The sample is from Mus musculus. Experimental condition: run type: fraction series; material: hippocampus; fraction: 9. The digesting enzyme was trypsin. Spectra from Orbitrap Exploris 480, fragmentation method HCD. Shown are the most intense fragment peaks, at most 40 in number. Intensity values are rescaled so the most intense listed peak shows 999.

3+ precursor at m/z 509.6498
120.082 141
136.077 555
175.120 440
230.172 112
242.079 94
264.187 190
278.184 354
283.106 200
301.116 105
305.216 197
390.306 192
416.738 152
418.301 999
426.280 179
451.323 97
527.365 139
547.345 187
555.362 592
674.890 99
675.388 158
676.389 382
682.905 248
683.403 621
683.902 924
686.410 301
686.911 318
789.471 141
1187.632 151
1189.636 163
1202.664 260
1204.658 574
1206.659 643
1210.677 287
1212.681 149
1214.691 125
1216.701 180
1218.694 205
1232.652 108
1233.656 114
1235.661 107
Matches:
#1 [+304.2071]-LEEIMK[+304.2071]R	95%
Mods: a TMTpro tag on the N-terminus and a TMTpro tag on K6; Theoretical neutral mass: 1525.9147 Da; Mass error: +8.4 ppm; Explained intensity: 24%; Bonds covered: 5 of 6; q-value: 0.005; Source protein: MAP7 domain-containing protein 1 (Map7d1, A2AJI0); Species: Mus musculus; Precursor neutral mass: 1525.928 Da; Order taken from the database: M5-K6
Fragment annotation:
175.120	y1
305.216	intact tag
390.306	a1
418.301	b1
426.280	y4 2+
547.345	b2
676.389	b3
789.471	b4